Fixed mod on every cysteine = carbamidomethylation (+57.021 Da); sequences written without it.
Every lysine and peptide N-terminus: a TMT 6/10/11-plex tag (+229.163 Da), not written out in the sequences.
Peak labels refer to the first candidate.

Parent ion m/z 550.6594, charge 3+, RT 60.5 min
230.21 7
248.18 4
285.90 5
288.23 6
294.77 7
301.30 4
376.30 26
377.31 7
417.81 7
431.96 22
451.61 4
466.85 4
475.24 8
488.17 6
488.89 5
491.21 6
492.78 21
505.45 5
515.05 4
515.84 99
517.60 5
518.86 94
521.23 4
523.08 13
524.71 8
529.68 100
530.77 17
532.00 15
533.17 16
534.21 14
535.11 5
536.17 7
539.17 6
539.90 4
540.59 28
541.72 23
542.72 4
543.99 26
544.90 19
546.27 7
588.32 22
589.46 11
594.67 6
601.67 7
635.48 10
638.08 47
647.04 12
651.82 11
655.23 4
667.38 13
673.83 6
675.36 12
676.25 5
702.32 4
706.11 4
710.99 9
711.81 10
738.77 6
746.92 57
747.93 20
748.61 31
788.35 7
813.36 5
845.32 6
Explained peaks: y1 376.30, y2 491.21, y3 588.32, y4 675.36, y5 788.35, y7++ 540.59, b1 301.30, b5++ 431.96, b9++ 638.08, y1 isotope 377.31, y3 isotope 589.46, y4 isotope 676.25
Leading candidate: AIRYEISPDK (prob. 99%)
Modifications: only the fixed ones
Formula: C69[13C]8H126N16[15N]2O21
Theoretical neutral mass: 1648.9554 Da
Precursor error: +0.6 ppm
Matched intensity: 20%
Bonds covered: 7 of 9
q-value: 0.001
Species: Mus musculus
Measured neutral mass: 1648.956 Da

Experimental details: Origin (species): Mus musculus. The peptides come from proteins digested with trypsin. How were the ions fragmented? By CID. Fragments were measured at unit resolution, so match them within 0.5 m/z.